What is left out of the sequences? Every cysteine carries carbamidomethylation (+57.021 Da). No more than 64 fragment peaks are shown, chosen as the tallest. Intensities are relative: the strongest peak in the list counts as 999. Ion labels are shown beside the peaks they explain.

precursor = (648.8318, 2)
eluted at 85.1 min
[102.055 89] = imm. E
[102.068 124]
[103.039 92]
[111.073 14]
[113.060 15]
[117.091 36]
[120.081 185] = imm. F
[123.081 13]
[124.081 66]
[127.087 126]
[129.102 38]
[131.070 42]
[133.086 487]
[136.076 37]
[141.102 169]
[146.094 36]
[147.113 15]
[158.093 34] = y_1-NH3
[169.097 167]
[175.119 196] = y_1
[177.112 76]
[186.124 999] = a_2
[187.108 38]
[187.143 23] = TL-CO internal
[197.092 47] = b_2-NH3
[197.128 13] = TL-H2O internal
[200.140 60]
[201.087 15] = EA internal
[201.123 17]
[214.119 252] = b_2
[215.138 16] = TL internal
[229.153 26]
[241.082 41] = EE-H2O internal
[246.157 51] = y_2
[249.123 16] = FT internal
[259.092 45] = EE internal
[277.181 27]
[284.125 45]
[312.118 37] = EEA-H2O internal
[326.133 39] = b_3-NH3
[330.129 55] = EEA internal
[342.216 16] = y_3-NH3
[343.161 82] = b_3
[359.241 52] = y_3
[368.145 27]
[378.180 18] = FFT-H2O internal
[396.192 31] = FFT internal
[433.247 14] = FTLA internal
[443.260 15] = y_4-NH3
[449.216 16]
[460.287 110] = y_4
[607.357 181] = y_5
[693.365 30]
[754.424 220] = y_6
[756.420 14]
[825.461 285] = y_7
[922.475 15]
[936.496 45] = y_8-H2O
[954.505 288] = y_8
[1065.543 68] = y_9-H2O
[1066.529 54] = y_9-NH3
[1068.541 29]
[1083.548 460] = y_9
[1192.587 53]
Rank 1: NVEEAFFTLAR, confident
Modifications: none
Formula: C59H89N15O18
Calculated mass: 1295.6510 Da
Precursor mass error: -1.5 ppm
From protein: Ras-related protein Rab-8B (RAB8B, Q92930)
Precursor neutral mass: 1295.649 Da

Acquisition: Species: Homo sapiens. The study characterises protein phosphorylation changes in human primary macrophages infected with influenza A virus (H3N2 Udorn) for 6 hours, compared with uninfected cells. Digested lysates were fractionated by strong cation exchange, and the fractions were phosphopeptide-enriched and analysed by LC-MS/MS. Sample conditions: material: primary macrophages; treatment: influenza A virus infection (H3N2 Udorn); time: 6 h; extract: phosphopeptide enrichment (iron affinity); method: Q Exactive positive DDA top10 HCD, 110 min gradient. Tandem mass spectra were obtained by HCD.